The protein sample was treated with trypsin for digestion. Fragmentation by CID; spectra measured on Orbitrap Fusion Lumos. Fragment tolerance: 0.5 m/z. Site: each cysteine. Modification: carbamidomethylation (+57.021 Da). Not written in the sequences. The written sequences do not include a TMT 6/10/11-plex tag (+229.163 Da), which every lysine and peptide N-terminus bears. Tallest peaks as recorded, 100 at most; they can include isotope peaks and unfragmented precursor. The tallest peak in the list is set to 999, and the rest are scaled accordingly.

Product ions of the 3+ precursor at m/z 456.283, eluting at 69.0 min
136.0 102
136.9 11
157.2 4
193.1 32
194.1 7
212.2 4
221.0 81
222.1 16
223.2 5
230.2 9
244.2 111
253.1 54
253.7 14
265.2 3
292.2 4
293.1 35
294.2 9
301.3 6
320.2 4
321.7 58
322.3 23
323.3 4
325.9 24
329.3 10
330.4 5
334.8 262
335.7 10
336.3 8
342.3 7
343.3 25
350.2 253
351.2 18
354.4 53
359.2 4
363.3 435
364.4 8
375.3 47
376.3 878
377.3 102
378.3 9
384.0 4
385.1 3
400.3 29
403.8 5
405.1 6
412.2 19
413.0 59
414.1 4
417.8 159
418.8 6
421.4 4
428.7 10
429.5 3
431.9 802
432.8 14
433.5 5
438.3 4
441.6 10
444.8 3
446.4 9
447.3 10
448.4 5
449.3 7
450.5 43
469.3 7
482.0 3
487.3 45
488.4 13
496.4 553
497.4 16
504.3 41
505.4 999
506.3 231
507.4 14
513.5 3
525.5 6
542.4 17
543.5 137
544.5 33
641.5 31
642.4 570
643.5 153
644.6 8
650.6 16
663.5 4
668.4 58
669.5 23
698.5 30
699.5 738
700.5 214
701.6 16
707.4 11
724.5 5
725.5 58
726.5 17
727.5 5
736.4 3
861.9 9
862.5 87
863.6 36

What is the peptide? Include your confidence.
1. VTLVGYEK (prob. 99%)

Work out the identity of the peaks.
| m/z | ion |
|---|---|
| 136.0 | imm. Y |
| 321.7 | b4²⁺ |
| 334.8 | y3²⁺ |
| 350.2 | b5²⁺ |
| 354.4 | y4-H2O²⁺ |
| 363.3 | y4²⁺ |
| 376.3 | y1 |
| 377.3 | y1 M+1 |
| 413.0 | y5²⁺ |
| 431.9 | b6²⁺ |
| 496.4 | b7²⁺ |
| 505.4 | y2 |
| 506.3 | y2 M+1 |
| 543.5 | b3 |
| 544.5 | b3 M+1 |
| 642.4 | b4 |
| 643.5 | b4 M+1 |
| 668.4 | y3 |
| 669.5 | y3 M+1 |
| 699.5 | b5 |
| 700.5 | b5 M+1 |
| 725.5 | y4 |
| 726.5 | y4 M+1 |
| 862.5 | b6 |
| 863.6 | b6 M+1 |

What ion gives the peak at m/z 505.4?
The signal at m/z 505.4 is annotated y2: the last 2 residues (EK), charge 1+.

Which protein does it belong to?
Carboxysome shell protein CcmK2 (ccmK2, Q03511), residues 29 to 36.

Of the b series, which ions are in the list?
b3, b4, b5, b6 and b7.

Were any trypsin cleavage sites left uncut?
Missed cleavages: none.